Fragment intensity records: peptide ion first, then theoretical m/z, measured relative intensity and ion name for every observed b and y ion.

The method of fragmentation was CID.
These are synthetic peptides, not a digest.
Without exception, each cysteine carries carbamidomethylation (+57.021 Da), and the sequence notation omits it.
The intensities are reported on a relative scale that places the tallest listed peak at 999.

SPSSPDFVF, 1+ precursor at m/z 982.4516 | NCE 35
272.124 1 b3
359.156 13 b4
412.223 27 y3
456.209 9 b5
527.250 3 y4
571.236 101 b6
624.303 437 y5
711.335 120 y6
718.304 220 b7
798.367 36 y7
817.373 999 b8
895.420 35 y8

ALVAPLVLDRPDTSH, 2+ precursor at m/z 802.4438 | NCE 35
243.109 9 y2
284.197 109 b3
344.156 62 y3
355.234 73 b4
414.186 1 y7++
452.287 23 b5
459.183 4 y4
470.728 5 y8++
520.262 38 y9++
556.236 141 y5
565.371 80 b6
573.356 1 b11++
576.804 18 y10++
625.330 999 y11++
630.869 2 b12++
660.849 421 y12++
664.439 112 b7
681.393 2 b13++
710.383 275 y13++
712.337 404 y6
724.909 10 b14++
766.925 30 y14++
777.523 51 b8
827.364 230 y7
892.550 120 b9
940.448 441 y8
1039.517 205 y9
1048.651 186 b10
1145.704 4 b11
1152.601 62 y10
1249.654 867 y11
1260.731 145 b12
1320.691 115 y12
1361.779 50 b13
1419.759 26 y13
1448.811 141 b14

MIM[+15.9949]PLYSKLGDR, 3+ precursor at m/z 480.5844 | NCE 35
145.577 1 y2++
174.087 2 y3++
175.119 23 y1
230.629 4 y4++
245.132 73 b2
290.146 6 y2
294.677 2 y5++
338.193 15 y6++
347.167 15 y3
392.167 70 b3
419.725 17 y7++
460.251 52 y4
476.267 1 y8++
490.751 3 b8++
524.793 215 y9++
547.293 6 b9++
588.346 6 y5
598.311 999 y10++
602.304 11 b5
633.317 22 b11++
654.853 179 y11++
675.378 12 y6
765.367 8 b6
838.442 7 y7
852.399 3 b7
951.526 1 y8
980.494 3 b8
1048.579 5 y9
1195.614 1 y10

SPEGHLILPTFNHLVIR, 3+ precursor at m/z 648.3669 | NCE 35
185.092 14 b2
254.611 5 b5++
288.203 49 y2
311.153 5 b6++
314.135 31 b3
319.211 83 y5++
367.695 34 b7++
371.156 22 b4
376.232 56 y6++
387.271 191 y3
424.237 35 b8++
449.767 83 y7++
472.764 33 b9++
500.290 399 y8++
500.355 399 y4
508.215 111 b5
523.287 37 b10++
548.817 999 y9++
596.822 173 b11++
605.359 508 y10++
621.299 314 b6
637.414 279 y5
661.901 184 y11++
718.443 310 y12++
722.373 209 b13++
734.383 272 b7
751.457 254 y6
778.915 131 b14++
786.972 160 y13++
815.483 307 y14++
828.449 110 b15++
847.467 488 b8
880.004 209 y15++
884.991 146 b16++
898.526 141 y7
928.531 11 y16++
944.520 13 b9
999.573 88 y8
1045.568 53 b10
1096.626 341 y9
1192.636 41 b11
1209.710 90 y10
1306.679 58 b12
1322.794 30 y11
1435.878 3 y12

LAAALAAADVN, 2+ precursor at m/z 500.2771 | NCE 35
185.128 58 b2
232.129 65 y2
256.166 38 b3
327.203 94 b4
347.156 300 y3
418.193 921 y4
440.287 638 b5
489.230 805 y5
511.324 844 b6
560.267 737 y6
582.361 999 b7
653.398 523 b8
673.352 124 y7
744.389 45 y8
768.425 147 b9
815.426 11 y9
867.493 796 b10
886.463 5 y10

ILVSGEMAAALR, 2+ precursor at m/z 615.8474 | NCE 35
175.119 23 y1
227.175 403 b2
288.203 134 y2
316.681 4 y6++
326.244 169 b3
359.240 279 y3
381.202 3 y7++
413.276 140 b4
430.277 331 y4
453.229 11 y9++
470.297 71 b5
501.314 244 y5
502.763 407 y10++
559.305 72 y11++
599.340 117 b6
632.355 235 y6
730.380 132 b7
761.397 167 y7
801.417 185 b8
818.419 438 y8
872.455 182 b9
905.451 999 y9
943.492 140 b10
1004.519 984 y10
1056.576 123 b11
1117.603 26 y11

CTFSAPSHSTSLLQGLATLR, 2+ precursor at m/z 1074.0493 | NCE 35
389.251 32 y3
409.154 22 b3
460.288 58 y4
496.186 9 b4
536.330 4 y10++
567.223 26 b5
573.372 20 y5
582.243 1 b11++
630.370 147 y12++
630.393 147 y6
664.276 4 b6
695.327 2 b13++
698.899 44 y13++
742.415 13 y14++
751.308 12 b7
758.452 140 y7
759.356 36 b14++
790.941 270 y15++
826.460 121 y16++
844.409 7 b16++
869.976 147 y17++
871.536 215 y8
879.928 10 b17++
888.367 93 b8
930.451 10 b18++
943.510 145 y18++
975.399 74 b9
984.620 128 y9
986.993 18 b19++
994.034 21 y19++
1071.652 3 y10
1076.447 3 b10
1163.479 26 b11
1172.700 185 y11
1259.732 383 y12
1276.563 46 b12
1389.647 94 b13
1396.791 154 y13
1483.823 64 y14
1517.705 85 b14
1574.727 12 b15
1580.875 999 y15
1651.913 68 y16
1687.811 58 b16
1738.945 45 y17
1758.848 45 b17
1859.896 11 b18
1886.013 8 y18
1972.980 34 b19